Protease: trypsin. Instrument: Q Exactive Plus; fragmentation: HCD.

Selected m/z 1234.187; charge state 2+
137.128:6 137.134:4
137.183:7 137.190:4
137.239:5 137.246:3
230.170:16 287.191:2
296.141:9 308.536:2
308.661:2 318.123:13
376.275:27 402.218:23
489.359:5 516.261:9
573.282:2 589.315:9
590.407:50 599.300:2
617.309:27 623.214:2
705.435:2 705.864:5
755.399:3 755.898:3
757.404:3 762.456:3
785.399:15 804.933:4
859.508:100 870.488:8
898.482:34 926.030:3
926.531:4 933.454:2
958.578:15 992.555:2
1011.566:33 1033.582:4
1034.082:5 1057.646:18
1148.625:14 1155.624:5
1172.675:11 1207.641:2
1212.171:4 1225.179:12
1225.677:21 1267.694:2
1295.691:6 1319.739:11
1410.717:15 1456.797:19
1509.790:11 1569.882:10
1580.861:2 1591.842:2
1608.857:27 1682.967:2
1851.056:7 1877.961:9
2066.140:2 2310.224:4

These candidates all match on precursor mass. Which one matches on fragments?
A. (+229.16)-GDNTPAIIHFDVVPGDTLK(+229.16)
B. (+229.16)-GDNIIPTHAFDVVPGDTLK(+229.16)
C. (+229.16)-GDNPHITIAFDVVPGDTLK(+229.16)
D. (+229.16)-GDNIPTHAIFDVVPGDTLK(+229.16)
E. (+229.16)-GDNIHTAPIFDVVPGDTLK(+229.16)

Candidate A. Ion types: b and y; matched: 33 for A, 24 for B, 24 for C, 24 for D and 24 for E.

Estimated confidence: very high
Assignments: {"230.170": "cleaved tag", "287.191": "b1", "376.275": "y1", "402.218": "b2", "489.359": "y2", "516.261": "b3", "589.315": "a4", "590.407": "y3", "599.300": "b4-H2O", "617.309": "b4", "705.435": "y4", "705.864": "b11^2+", "755.399": "b12^2+", "755.898": "b12^2+ isotope", "757.404": "a6", "762.456": "y5", "785.399": "b6", "804.933": "b13^2+", "859.508": "y6", "870.488": "a7", "898.482": "b7", "926.030": "y15^2+", "926.531": "y15^2+ isotope", "958.578": "y7", "1011.566": "b8", "1033.582": "y17^2+", "1034.082": "y17^2+ isotope", "1057.646": "y8", "1148.625": "b9", "1172.675": "y9", "1225.179": "precursor-H2O^2+", "1225.677": "precursor-NH3^2+", "1267.694": "a10", "1295.691": "b10", "1319.739": "y10", "1410.717": "b11", "1456.797": "y11", "1509.790": "b12", "1569.882": "y12", "1580.861": "a13", "1591.842": "b13-NH3", "1608.857": "b13", "1682.967": "y13", "1851.056": "y15", "1877.961": "b16", "2066.140": "y17"}